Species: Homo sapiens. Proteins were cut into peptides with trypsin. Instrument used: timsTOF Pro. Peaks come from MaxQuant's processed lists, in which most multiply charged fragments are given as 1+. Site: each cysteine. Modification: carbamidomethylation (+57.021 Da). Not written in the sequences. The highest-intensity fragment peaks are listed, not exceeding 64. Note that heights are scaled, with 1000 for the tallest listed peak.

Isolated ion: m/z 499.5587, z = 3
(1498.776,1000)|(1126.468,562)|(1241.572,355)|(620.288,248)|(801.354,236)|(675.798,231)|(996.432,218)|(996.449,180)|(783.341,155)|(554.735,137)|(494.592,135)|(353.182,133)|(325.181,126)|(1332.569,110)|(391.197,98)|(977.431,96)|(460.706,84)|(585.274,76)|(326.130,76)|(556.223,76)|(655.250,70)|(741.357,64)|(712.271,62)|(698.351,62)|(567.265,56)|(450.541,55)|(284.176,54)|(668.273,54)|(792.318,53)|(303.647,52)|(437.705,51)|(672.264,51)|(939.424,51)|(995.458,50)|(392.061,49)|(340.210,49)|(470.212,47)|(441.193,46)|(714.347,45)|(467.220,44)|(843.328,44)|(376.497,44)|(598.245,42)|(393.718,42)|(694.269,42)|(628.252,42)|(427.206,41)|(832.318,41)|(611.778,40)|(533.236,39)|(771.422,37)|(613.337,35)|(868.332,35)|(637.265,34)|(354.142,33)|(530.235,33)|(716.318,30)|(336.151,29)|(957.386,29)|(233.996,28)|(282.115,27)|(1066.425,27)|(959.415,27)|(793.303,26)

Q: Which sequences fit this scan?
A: EQLMGHSEWDHK (0.99)

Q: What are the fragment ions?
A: 284.18 [y2] | 326.13 [int. MGH] | 353.18 [b3-H2O] | 354.14 [int. HSE] | 460.71 [y7-H2O++] | 554.74 [y9-H2O++] | 567.27 [y4-H2O] | 585.27 [y4] | 598.25 [b10-H2O++] | 611.78 [y10-NH3++] | 620.29 [y10++] | 675.80 [y11-NH3++] | 783.34 [b7] | 801.35 [y6] | 977.43 [y8-H2O] | 1126.47 [y9]

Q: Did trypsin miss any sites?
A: Zero missed sites.

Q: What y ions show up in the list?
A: y2, y4, y6, y9 and y10.

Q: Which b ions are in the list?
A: b7.

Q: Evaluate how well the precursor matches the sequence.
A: Theoretical m/z 499.5577; mass error +1.9 ppm.